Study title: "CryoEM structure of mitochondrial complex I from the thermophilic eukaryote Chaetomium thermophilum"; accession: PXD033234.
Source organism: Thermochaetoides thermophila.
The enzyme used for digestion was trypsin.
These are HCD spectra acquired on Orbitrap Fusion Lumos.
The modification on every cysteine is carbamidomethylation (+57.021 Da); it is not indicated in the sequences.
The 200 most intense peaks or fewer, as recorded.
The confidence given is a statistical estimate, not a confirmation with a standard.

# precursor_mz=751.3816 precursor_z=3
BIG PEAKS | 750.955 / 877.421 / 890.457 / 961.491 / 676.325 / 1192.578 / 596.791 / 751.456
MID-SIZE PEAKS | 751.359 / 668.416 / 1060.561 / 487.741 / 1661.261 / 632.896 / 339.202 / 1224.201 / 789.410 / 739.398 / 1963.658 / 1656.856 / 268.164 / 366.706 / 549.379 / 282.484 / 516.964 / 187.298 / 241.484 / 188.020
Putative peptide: DVFRFPDPFAVATINGEQTK
Estimated confidence: 0.90
Modifications: none
Chemical formula: C103H154N26O31
Calculated mass: 2251.1273 Da
Explained intensity: 44%
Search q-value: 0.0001
Taxon: Chaetomium thermophilum
Order not fixed by the main ion series: D1-D7, F9-A10, N15-K20
Peaks accounted for: 676.33 (y6) | 789.41 (y7) | 890.46 (y8) | 961.49 (y9) | 1060.56 (y10) | 877.42 (b7) | 487.74 (b8²⁺) | 1192.58 (b10) | 596.79 (b10²⁺)